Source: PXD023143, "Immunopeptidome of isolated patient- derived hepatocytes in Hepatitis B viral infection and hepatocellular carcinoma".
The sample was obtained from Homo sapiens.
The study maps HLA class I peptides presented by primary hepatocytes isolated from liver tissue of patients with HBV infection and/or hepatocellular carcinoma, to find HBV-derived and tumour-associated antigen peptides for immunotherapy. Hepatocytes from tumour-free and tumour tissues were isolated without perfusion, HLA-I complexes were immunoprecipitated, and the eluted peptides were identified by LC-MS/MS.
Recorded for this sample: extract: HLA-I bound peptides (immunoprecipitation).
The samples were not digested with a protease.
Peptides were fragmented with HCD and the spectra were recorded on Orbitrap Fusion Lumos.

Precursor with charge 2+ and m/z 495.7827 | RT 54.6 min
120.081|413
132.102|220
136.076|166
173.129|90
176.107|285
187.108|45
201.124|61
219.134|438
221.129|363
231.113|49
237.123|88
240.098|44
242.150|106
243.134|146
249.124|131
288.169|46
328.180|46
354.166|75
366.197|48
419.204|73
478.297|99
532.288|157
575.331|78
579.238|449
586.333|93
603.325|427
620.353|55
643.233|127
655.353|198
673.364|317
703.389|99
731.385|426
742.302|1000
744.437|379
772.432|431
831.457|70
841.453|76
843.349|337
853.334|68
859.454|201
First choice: QRSTLSVSL - 99%
Molecular formula: C41H75N13O15 | Calculated monoisotopic mass: 989.5506 Da | Mass error: +0.3 ppm | Share of listed intensity explained: 28% | Neutral mass: 989.551 Da
Fragment annotation:
120.081|413 "?"
132.102|220 "y1"
136.076|166 "?"
173.129|90 "?"
176.107|285 "?"
187.108|45 "?"
201.124|61 "y2-H2O"
219.134|438 "y2"
221.129|363 "?"
231.113|49 "?"
237.123|88 "?"
240.098|44 "?"
242.150|106 "?"
243.134|146 "?"
249.124|131 "?"
288.169|46 "?"
328.180|46 "b6-H2O++"
354.166|75 "?"
366.197|48 "?"
419.204|73 "?"
478.297|99 "?"
532.288|157 "?"
575.331|78 "?"
579.238|449 "?"
586.333|93 "b5"
603.325|427 "?"
620.353|55 "?"
643.233|127 "?"
655.353|198 "b6-H2O"
673.364|317 "b6"
703.389|99 "?"
731.385|426 "?"
742.302|1000 "?"
744.437|379 "a7"
772.432|431 "b7"
831.457|70 "?"
841.453|76 "b8-H2O"
843.349|337 "?"
853.334|68 "?"
859.454|201 "?"